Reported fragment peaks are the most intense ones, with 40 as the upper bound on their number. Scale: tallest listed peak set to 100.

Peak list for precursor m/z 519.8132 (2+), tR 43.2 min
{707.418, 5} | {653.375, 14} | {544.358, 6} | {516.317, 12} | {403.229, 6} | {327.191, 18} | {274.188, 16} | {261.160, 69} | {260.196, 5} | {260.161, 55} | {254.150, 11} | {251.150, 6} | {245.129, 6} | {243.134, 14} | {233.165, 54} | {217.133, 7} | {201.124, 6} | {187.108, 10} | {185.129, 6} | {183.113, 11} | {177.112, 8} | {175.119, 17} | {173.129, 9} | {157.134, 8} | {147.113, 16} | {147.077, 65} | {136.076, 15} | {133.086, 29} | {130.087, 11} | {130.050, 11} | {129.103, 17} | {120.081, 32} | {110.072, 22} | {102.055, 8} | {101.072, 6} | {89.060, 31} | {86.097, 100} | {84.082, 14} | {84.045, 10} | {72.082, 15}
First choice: IAFYAGLKR
Confidence in the match: fair
Observed mass: 1037.612 Da
Identified fragments:
m/z 84.082: imm(K-NH3)
m/z 86.097: imm(L/I)
m/z 120.081: imm(F)
m/z 136.076: imm(Y)
m/z 157.134: a2
m/z 175.119: y1
m/z 185.129: b2
m/z 544.358: y5
m/z 707.418: y6

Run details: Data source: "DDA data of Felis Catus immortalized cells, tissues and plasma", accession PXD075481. The biological source of the sample is Felis catus. Experimental condition: material: brain tissue; health: healthy. For digestion, trypsin was used. Instrument used: Q Exactive HF. Fragmentation used: HCD.